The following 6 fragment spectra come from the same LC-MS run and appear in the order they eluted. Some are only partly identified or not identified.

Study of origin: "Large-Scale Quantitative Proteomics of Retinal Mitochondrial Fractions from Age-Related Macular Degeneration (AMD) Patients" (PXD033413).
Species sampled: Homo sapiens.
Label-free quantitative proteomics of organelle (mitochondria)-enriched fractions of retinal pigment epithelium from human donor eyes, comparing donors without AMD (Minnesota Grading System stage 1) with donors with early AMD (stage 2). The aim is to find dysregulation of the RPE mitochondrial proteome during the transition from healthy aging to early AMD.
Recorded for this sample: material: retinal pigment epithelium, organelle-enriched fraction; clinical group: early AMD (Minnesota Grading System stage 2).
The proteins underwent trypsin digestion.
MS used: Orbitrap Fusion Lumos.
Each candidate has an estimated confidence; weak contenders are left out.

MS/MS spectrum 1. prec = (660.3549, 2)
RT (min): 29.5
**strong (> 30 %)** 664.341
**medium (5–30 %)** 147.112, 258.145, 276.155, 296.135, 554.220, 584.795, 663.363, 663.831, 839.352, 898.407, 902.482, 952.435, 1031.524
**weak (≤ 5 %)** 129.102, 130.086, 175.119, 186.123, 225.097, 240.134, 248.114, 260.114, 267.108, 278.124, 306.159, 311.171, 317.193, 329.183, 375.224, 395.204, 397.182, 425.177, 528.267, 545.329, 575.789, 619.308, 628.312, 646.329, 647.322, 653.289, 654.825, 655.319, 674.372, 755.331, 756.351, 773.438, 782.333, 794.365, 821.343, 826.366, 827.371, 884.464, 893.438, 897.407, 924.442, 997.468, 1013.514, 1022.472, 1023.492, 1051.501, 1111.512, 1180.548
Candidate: unknown

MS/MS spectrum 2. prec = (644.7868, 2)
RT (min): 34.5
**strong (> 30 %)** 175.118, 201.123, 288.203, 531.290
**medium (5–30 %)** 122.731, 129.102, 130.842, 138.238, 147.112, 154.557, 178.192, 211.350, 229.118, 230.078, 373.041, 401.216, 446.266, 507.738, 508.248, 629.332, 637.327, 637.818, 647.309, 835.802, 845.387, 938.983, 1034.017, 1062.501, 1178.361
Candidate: unassigned

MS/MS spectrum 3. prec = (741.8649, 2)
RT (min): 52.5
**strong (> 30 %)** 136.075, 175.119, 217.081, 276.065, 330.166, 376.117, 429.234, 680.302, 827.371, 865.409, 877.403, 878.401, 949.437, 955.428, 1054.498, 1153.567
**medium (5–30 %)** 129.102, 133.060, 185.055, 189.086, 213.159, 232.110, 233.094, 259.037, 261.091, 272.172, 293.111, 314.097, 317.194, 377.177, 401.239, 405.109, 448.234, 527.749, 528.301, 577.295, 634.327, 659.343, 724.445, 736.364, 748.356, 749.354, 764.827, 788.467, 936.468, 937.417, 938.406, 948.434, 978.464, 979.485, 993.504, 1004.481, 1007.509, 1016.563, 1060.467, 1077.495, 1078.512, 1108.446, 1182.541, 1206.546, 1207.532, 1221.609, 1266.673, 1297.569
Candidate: not identified
A peptide near this m/z would explain some peaks: DC(+57.02)EQAENWMAAR/2 at m/z 740.80, with 175.12 y1, 276.07 b2, 317.19 y3, 405.11 b3, 448.23 y4, 748.36 y6, 877.40 y7, 948.43 y8

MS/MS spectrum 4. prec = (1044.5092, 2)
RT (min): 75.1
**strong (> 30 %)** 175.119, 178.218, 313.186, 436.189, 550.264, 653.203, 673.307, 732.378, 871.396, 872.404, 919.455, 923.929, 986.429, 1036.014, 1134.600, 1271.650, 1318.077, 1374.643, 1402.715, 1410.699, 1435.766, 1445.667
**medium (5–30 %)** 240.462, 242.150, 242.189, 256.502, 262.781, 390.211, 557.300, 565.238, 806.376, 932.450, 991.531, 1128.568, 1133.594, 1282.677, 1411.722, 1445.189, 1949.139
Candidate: unidentified

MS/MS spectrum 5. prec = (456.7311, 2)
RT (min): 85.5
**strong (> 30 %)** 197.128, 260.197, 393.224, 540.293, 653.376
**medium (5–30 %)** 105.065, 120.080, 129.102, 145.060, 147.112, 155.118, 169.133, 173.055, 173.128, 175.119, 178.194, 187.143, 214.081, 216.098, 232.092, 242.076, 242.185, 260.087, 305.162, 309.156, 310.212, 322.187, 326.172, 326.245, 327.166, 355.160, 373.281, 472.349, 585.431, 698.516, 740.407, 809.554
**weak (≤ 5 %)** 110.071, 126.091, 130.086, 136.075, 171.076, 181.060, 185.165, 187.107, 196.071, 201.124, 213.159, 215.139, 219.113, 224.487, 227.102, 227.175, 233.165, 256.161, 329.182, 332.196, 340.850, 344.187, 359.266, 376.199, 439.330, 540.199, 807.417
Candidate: no reliable match

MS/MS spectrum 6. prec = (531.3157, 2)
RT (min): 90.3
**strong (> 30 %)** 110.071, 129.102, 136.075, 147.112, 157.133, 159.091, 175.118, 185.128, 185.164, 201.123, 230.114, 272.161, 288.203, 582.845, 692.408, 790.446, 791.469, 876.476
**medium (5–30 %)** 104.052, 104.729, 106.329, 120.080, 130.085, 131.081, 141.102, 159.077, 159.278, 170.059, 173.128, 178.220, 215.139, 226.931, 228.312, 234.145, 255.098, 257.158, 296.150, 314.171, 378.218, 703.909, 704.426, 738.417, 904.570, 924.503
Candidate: none found